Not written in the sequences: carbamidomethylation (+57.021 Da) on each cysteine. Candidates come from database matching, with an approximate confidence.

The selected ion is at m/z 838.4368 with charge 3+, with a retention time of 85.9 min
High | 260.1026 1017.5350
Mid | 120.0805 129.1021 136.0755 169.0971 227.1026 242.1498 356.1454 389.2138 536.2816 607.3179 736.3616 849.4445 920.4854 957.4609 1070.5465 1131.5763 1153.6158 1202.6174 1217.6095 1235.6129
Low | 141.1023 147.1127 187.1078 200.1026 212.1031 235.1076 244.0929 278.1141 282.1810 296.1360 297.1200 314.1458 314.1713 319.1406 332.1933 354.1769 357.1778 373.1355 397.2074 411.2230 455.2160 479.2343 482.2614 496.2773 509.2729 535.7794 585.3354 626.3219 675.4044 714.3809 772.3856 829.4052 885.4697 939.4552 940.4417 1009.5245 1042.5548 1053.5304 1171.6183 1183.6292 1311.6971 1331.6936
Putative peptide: ANKGTLEDQIIQANPALEAFGNAK
Confidence: 0.99
Modified residues: none; Molecular formula: C109H177N31O37; Theoretical neutral mass: 2512.2922 Da; Intensity explained: 70%; From protein: Myosin-6 (MYH6, P13533); Position in protein: 212-235; Protein's organism: Homo sapiens; Neutral mass: 2512.289 Da; Residues the ladder does not order: A1-L6, N22-A23
Marked peaks:
ion	m/z
y1	147.1127
y3	332.1933
y4	389.2138
y5	536.2816
y6	607.3179
y7	736.3616
y8	849.4445
y9	920.4854
y10	1017.5350
y10++	509.2729
y11	1131.5763
y12	1202.6174
b6	585.3354
b7	714.3809
b8	829.4052
b9	957.4609
b9++	479.2343
b10	1070.5465
b10++	535.7794
b11	1183.6292
b12	1311.6971
y1-H2O	129.1021
b4-NH3	354.1769
b9-H2O	939.4552
b9-NH3	940.4417
a10	1042.5548
int(PA-CO)	141.1023
int(PA)	169.0971
int(QA)	200.1026
int(NP)	212.1031
int(QI)	242.1498
int(DQ)	244.0929
int(PAL)	282.1810
int(QAN)	314.1458
int(ALE)	314.1713
int(FGN)	319.1406
int(DQI)	357.1778
int(EDQ)	373.1355
int(PALE)	411.2230
int(PALEA)	482.2614
immonium F	120.0805

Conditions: organism=Homo sapiens. The sample: clinical group: histologically normal; time: fetal; material: heart; extract: basic reversed-phase peptide fractionation; method: basic reversed-phase fractionation, LTQ Orbitrap Elite; fraction: 08. Fragmentation was carried out by HCD.